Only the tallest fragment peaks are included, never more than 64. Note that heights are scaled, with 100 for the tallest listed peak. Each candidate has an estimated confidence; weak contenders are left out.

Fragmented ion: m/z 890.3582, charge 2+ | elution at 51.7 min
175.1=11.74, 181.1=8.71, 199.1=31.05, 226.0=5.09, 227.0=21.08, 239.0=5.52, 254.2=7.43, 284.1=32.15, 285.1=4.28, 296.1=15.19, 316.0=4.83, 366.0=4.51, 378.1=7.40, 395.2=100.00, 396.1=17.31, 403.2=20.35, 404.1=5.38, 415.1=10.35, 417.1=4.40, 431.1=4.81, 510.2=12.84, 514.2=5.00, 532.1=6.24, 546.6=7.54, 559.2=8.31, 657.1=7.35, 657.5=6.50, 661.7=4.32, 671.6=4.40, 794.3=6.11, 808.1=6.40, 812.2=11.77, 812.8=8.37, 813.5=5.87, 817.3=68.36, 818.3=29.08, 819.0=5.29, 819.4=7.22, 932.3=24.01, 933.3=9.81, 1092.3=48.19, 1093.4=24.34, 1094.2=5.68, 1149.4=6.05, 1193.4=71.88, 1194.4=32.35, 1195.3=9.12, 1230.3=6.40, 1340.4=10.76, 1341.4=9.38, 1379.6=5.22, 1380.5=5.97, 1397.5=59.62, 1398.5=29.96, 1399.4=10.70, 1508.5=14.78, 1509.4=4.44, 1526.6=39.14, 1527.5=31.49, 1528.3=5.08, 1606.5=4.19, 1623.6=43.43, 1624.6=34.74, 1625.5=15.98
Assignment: [Carbamidomethyl]-VPEGFTC[Carbamidomethyl]DC[Carbamidomethyl]FDGYR (prob. 0.65) or something unlisted (prob. 0.35)
Observed mass: 1778.702 Da
Annotation: y1 at 175.1, a2 at 226.0, b2 at 254.2, y3-NH3 at 378.1, y3 at 395.2, y3 M+1 at 396.1, y4 at 510.2, y8++ at 546.6, a5 at 559.2, y5 at 657.1, y10-H2O++ at 661.7, y13++ at 812.2, y6 at 817.3, y6 M+1 at 818.3, y7 at 932.3, y7 M+1 at 933.3, y8 at 1092.3, y8 M+1 at 1093.4, y9 at 1193.4, y9 M+1 at 1194.4, y10 at 1340.4, y10 M+1 at 1341.4, y11-H2O at 1379.6, y11-NH3 at 1380.5, y11 at 1397.5, y11 M+1 at 1398.5, y12-H2O at 1508.5, y12-H2O M+1 at 1509.4, y12 at 1526.6, y12 M+1 at 1527.5, y13-NH3 at 1606.5, y13 at 1623.6, y13 M+1 at 1624.6

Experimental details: Proteins were subjected to digestion with trypsin. The fragmentation method was HCD. Fragment masses are of low resolution, good to about 0.5 m/z.